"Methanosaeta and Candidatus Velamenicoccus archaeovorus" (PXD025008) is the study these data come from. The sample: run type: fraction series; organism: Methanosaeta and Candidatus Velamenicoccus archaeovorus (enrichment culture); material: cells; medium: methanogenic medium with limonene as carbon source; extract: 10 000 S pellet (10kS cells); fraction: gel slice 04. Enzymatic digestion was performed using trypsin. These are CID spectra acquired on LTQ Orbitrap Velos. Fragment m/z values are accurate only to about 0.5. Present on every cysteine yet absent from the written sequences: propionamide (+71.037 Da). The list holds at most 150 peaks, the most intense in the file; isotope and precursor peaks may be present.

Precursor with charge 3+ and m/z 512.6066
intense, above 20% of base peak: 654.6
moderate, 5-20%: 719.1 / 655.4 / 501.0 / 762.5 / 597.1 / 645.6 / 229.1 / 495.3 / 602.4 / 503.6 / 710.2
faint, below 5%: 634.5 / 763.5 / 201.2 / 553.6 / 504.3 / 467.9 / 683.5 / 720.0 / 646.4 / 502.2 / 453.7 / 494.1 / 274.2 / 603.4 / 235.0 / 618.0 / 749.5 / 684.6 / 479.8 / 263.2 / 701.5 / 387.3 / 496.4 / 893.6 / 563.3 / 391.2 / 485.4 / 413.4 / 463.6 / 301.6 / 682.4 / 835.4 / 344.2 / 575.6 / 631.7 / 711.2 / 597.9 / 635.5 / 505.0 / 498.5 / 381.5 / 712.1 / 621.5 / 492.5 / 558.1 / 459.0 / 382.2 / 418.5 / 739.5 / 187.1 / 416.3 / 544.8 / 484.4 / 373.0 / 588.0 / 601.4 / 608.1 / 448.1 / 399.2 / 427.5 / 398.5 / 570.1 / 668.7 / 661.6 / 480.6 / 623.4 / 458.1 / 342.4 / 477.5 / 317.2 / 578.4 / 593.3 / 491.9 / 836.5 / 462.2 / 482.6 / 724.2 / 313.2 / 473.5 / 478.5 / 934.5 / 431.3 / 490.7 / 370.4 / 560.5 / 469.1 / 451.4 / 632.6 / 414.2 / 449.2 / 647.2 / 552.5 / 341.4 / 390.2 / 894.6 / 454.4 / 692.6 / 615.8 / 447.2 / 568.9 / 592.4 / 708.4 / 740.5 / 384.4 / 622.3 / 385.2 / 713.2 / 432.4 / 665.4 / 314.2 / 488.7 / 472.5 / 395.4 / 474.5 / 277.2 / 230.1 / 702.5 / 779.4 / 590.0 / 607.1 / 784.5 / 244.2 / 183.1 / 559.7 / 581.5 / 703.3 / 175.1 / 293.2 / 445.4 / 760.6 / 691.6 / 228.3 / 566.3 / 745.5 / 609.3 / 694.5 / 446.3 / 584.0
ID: VEDSFKEVTNIVR (secure)
Modifications: none
Chemical formula: C67H110N18O23
Backbone bonds with an ion: 7 of 12
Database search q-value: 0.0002
Neutral mass: 1534.798 Da
Residues whose order the peaks leave open: F5-V8, N10-I11, V12-R13
Peak labels: a2 = 201.2, b2 = 229.1, y2 = 274.2, b8 2+ = 467.9, y4 = 501.0, y4 M+1 = 502.2, y9 2+ = 553.6, y10 2+ = 597.1, y5 = 602.4, y5 M+1 = 603.4, y11-H2O 2+ = 645.6, y11 2+ = 654.6, y6-H2O = 683.5, y6-H2O M+1 = 684.6, y12 2+ = 719.1